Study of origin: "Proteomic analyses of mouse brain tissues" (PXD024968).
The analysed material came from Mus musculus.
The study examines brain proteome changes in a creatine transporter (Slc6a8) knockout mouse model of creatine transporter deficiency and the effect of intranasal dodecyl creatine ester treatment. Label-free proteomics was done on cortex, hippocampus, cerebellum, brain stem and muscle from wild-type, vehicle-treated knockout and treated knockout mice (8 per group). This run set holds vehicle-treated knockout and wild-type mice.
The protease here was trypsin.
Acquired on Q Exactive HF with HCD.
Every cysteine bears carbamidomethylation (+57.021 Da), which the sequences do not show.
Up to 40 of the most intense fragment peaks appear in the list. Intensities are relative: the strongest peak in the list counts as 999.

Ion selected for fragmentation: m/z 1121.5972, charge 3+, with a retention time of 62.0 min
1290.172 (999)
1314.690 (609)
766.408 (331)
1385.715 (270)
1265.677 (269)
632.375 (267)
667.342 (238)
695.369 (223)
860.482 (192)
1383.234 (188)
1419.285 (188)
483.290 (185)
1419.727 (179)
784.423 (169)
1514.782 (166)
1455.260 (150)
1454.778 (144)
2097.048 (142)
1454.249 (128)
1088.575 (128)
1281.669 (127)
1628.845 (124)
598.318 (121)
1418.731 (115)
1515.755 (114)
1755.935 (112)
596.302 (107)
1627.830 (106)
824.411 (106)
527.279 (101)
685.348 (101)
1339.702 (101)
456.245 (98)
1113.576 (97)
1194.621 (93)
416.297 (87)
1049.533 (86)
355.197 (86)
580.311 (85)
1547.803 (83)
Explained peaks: 416.297 y3 +LRK, 632.375 y5 +SE, 860.482 y7 +LD, 1088.575 y9 +LD, 1314.690 y11 +PE, 1385.715 y12 +A, 1514.782 y13 +E, 1627.830 y14 +L, 1755.935 y15 +K, 2097.048 y18 +PED, 1290.172 y23^2, 1339.702 y24^2 +V, 1383.234 y25^2 +S, 1418.731 y26^2 +A, 1454.249 y27^2 +A, 456.245 b5, 527.279 b6 +A, 598.318 b7 +A, 685.348 b8 +S, 784.423 b9 +V, 1194.621 b24^2, 1281.669 y23-NH3^2, 580.311 b7-H2O, 667.342 b8-H2O, 766.408 b9-H2O, 355.197 KPE internal, 483.290 PGTVK internal, 1628.845 y14 13C
Match: VGLGEAASVPGTVKPEDKLEAPELDLDSELRK
Assignment confidence: almost certain, 99%
Not ruled out: none
PTMs: none
Formula: C146H244N38O52
Monoisotopic mass: 3361.7617 Da
Error: +2.4 ppm
Cleavages seen: 16 of 31
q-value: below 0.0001
Protein: Titin (Ttn, A2ASS6)
Position in protein: 25790-25821
Observed mass: 3361.770 Da
Residues whose order the peaks leave open: V1-E5, P10-K14, P15-D17, P22-E23, L26-D27, S28-E29, L30-K32